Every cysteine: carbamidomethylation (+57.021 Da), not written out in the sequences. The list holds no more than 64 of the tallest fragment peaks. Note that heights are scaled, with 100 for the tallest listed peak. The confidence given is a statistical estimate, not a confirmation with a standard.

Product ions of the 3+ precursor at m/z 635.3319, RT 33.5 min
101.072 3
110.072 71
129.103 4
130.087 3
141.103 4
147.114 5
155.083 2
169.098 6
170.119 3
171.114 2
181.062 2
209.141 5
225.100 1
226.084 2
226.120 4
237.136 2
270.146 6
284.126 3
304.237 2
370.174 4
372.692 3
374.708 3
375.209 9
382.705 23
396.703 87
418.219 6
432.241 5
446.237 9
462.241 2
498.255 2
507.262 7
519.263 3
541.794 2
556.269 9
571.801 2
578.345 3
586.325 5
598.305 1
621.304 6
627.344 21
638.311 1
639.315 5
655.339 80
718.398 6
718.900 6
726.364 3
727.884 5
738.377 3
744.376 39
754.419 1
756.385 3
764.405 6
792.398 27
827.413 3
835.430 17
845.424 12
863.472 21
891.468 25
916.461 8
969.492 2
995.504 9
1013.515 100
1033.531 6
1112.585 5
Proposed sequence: RGPGMGVHVPATPQGSPMK
Confidence in the match: almost certain, 99%
Chemical formula: C81H134N26O23S2
Error: +9.6 ppm
Cleavages seen: 11 of 18
Protein: Tubulin-specific chaperone cofactor E-like protein (TBCEL, Q5QJ74)
Location: 26-44
Order taken from the database: R1-G6, P13-Q14, P17-M18
Peak assignments: 101.072 Q immonium, 110.072 H immonium, 129.103 y1-H2O, 130.087 y1-NH3, 141.103 int. PA-CO, 147.114 y1, 155.083 int. GP, 169.098 int. PA, 209.141 int. VH-CO, 226.120 int. PQ, 237.136 int. VH, 270.146 int. PAT, 370.174 int. PQGS, 372.692 y7^2, 375.209 y3, 396.703 b8^2, 446.237 b9^2, 462.241 y4, 498.255 y10-H2O^2, 507.262 y10^2, 519.263 y5, 556.269 b6, 571.801 b12-H2O^2, 627.344 a7, 638.311 b7-NH3, 655.339 b7, 726.364 y7-H2O, 744.376 y7, 756.385 b16-H2O^2, 764.405 a8, 792.398 b8, 827.413 y8-H2O, 845.424 y8, 863.472 a9, 891.468 b9, 916.461 y9, 995.504 y10-H2O, 1013.515 y10, 1112.585 y11

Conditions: The biological source of the sample is Homo sapiens. The sample: strain: HEK293; material: cells; fraction: 04. enzyme=trypsin. Dissociation method: HCD.